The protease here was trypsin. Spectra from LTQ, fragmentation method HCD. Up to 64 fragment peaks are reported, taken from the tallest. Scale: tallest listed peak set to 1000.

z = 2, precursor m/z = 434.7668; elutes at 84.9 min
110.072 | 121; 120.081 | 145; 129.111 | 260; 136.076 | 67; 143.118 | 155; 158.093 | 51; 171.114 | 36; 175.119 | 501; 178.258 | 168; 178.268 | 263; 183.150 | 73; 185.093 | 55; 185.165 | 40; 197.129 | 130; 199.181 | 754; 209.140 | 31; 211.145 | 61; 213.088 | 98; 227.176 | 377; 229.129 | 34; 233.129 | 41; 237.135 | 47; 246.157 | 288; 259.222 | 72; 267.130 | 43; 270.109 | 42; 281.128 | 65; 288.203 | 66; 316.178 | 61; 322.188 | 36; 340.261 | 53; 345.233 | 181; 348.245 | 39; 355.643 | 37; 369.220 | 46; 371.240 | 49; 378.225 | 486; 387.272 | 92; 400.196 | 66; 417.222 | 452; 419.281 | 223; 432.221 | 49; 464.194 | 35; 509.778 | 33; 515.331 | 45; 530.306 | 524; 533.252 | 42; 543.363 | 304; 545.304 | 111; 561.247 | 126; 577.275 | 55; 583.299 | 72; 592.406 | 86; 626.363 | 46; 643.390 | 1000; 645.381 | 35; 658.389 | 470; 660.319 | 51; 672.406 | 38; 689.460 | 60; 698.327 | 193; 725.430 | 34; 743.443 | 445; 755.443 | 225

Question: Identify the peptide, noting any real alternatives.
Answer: {"LPDGVLVR": "secure, 98%"}

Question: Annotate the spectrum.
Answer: 175.119 is y1, 387.272 is y3, 543.363 is y5, 658.389 is y6, 755.443 is y7, 378.225 is y7^2, 211.145 is b2, 158.093 is y1-17, 369.220 is y7-18^2, 183.150 is a2, 270.109 is internal PDG

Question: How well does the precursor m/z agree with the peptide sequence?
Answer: From the calculated m/z, 434.7662, an error of +1.4 ppm follows.